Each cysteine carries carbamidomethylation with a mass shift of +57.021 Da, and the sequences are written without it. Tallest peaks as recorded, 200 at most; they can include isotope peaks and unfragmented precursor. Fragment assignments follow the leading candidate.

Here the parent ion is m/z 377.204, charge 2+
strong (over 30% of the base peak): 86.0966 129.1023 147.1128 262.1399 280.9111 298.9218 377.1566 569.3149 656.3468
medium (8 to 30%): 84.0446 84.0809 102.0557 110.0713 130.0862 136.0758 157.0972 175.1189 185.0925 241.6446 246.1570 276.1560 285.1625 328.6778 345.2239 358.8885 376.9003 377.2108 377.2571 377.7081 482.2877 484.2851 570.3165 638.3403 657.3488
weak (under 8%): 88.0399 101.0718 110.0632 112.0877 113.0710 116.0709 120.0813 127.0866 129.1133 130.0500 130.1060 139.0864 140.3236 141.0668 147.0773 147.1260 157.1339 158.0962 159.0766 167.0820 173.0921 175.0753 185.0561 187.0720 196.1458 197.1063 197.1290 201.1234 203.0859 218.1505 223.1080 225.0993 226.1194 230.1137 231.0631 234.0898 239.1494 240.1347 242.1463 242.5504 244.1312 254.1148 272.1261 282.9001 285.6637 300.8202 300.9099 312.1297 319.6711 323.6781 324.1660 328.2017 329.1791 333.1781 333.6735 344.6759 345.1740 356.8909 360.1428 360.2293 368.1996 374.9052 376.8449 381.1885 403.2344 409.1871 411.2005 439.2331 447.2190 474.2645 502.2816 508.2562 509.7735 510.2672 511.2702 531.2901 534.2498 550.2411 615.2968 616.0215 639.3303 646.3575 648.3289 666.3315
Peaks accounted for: 175.1189 y1 +R, 246.1570 y2 +A, 345.2239 y3 +V, 482.2877 y4 +H, 241.6446 y4++, 569.3149 y5 +S, 285.1625 y5++, 656.3468 y6 +S, 328.6778 y6++, 185.0925 b2 +PS, 272.1261 b3 +S, 409.1871 b4 +H, 508.2562 b5 +V, 328.2017 y3-NH3, 276.1560 y5-H2O++, 638.3403 y6-H2O, 639.3303 y6-NH3, 319.6711 y6-H2O++, 167.0820 b2-H2O, 254.1148 b3-H2O, 157.0972 a2, 244.1312 a3, 381.1885 a4, 368.1996 p-H2O++, 225.0993 internal SH, 312.1297 internal SSH, 324.1660 internal SHV, 411.2005 internal SSHV, 110.0713 imm(H), 112.0877 imm(R-NH3), 129.1133 imm(R), 242.1463 y4++ isotope, 285.6637 y5++ isotope, 329.1791 y6++ isotope, 570.3165 y5 isotope, 657.3488 y6 isotope
Sequences that fit:
* PSSHVAR (prob. 99%)
Chemical formula: C31H52N12O10 | Calculated mass: 752.3929 Da | Intensity explained: 41% | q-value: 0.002 | Protein match: Structural maintenance of chromosomes flexible hinge domain-containing protein 1 (SMCHD1, A6NHR9)

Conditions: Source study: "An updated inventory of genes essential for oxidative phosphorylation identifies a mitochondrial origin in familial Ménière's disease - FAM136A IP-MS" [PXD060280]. Sample from Homo sapiens. Digested with trypsin. Instrument: Orbitrap Exploris 480, HCD.